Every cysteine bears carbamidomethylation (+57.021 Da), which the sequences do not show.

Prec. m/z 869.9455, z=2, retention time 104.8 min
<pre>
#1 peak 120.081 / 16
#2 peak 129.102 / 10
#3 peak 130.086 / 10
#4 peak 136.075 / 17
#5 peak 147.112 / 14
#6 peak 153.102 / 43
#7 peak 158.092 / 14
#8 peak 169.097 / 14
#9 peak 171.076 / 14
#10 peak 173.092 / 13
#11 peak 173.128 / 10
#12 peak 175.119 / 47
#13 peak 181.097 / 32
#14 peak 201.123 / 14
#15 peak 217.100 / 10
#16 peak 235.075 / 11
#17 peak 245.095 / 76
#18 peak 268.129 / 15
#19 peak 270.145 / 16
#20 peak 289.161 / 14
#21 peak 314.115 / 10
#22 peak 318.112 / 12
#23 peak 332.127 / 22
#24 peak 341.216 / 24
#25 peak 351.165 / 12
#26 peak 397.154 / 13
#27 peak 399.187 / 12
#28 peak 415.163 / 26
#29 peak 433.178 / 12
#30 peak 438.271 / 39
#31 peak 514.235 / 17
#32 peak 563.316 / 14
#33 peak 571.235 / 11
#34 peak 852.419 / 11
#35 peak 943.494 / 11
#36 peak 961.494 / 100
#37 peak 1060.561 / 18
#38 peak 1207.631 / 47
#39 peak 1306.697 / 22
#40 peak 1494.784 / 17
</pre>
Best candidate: PM(ox)STVFVPTAETSSLR
Assignment confidence: 0.99
Elemental formula: C75H123N19O26S | Precursor error: +9.0 ppm | Matched intensity: 69% | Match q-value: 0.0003 | Measured neutral mass: 1737.876 Da
Peak assignments:
mz,ion
175.12,y(1)
563.32,y(5)
961.49,y(9)
1060.56,y(10)
1207.63,y(11)
1306.70,y(12)
1494.78,y(14)
245.10,b(2)
332.13,b(3)
433.18,b(4)
158.09,y(1)-NH3
181.10,b(2)-CH4SO
268.13,b(3)-CH4SO
314.12,b(3)-H2O
415.16,b(4)-H2O
514.24,b(5)-H2O
217.10,a(2)
173.09,internal TA
173.13,internal TV-CO
201.12,internal TV
235.08,internal M(ox)S
270.15,internal PTA
399.19,internal PTAE
120.08,imm F

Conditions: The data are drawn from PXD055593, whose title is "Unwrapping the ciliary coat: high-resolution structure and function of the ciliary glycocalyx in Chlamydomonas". Source organism: Chlamydomonas reinhardtii. Recorded for this sample: strain: M32; genotype: wild type; material: isolated cilia. The proteins underwent trypsin digestion. The peptide ions were fragmented by HCD; the mass spectrometer was Q Exactive HF.